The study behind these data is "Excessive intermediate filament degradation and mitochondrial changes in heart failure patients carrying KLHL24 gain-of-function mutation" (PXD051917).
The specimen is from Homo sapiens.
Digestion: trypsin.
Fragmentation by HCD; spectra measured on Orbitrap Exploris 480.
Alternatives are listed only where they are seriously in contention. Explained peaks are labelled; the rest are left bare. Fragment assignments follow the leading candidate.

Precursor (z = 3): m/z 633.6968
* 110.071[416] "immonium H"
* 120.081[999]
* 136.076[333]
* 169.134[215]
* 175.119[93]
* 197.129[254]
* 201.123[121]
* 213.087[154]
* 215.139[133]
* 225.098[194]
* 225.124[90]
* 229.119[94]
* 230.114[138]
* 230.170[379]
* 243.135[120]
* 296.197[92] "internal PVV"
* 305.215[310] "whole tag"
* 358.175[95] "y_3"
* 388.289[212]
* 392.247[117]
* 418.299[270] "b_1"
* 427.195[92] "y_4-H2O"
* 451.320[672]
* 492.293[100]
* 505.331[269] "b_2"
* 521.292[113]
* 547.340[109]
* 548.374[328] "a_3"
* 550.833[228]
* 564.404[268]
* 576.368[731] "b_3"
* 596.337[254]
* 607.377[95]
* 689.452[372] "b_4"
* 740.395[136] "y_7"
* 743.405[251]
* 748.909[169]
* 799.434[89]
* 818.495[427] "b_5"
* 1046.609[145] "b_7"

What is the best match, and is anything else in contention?
#1 [TMTpro]-LSAIEIDIPVVSHTT [99%]

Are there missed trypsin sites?
The peptide contains none.